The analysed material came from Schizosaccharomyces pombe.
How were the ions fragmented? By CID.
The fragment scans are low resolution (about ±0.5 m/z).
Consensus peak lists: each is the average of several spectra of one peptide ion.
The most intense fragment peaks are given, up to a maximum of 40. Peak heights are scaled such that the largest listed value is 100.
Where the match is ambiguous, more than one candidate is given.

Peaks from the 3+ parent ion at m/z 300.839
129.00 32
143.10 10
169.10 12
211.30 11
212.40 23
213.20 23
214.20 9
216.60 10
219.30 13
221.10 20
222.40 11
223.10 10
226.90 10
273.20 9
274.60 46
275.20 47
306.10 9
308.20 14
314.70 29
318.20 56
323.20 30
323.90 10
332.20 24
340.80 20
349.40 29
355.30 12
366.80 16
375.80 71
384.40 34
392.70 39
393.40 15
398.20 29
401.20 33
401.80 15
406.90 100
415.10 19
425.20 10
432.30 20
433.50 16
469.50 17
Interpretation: VRVNNNGK
Conf.: 98%
Mods: none
Calculated mass: 899.4937 Da
Intensity explained: 23%
Peak assignments:
* 318.20 = y3 +NGK
* 432.30 = y4 +N
* 216.60 = y4^2
* 323.20 = y6^2 +VN
* 401.20 = y7^2 +R
* 355.30 = b3 +VRV
* 349.40 = b6^2 +NNN
* 129.00 = b2^2 or y1-18